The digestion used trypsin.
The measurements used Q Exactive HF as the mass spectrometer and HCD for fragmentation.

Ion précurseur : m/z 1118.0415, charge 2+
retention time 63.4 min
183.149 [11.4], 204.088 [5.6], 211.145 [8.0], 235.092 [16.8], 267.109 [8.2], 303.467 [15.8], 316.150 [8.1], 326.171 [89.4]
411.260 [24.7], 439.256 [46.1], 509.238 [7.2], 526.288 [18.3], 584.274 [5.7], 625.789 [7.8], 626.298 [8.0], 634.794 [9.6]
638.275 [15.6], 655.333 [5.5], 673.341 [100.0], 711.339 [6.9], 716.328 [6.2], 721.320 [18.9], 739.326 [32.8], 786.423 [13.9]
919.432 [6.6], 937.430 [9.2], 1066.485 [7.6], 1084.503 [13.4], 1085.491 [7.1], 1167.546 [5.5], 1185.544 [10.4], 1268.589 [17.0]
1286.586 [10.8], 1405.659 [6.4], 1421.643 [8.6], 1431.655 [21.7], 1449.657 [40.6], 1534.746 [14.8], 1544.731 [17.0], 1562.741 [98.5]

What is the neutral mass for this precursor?
The calculation (m/z − 1.00728) × 2 returns 2234.068 Da.

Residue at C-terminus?
Glutamate, E.

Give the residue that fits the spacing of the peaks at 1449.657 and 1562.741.
The interval measures 113.084 and matches leucine or isoleucine (L/I), residue mass 113.084.

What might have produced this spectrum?
  HEELETPTFTTYIPIDISE, 99%

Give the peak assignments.
183.149 int(IP-CO), 211.145 int(IP), 235.092 y2, 267.109 b2, 316.150 int(DIS), 326.171 int(PID), 439.256 int(IPID), 509.238 b4, 526.288 int(PIDIS), 584.274 b10-H2O++, 634.794 b11-H2O++, 638.275 b5, 655.333 y6-H2O, 673.341 y6, 711.339 int(PTFTTY), 716.328 b12-H2O++, 721.320 b6-H2O, 739.326 b6, 786.423 y7, 919.432 b8-H2O, 937.430 b8, 1066.485 b9-H2O, 1084.503 b9, 1167.546 b10-H2O, 1185.544 b10, 1268.589 b11-H2O, 1286.586 b11, 1431.655 b12-H2O, 1449.657 b12, 1534.746 a13, 1544.731 b13-H2O, 1562.741 b13

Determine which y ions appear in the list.
y2, y6 and y7.

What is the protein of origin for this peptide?
Chloride intracellular channel Clic (Clic, Q9VY78), residues 242 to 260.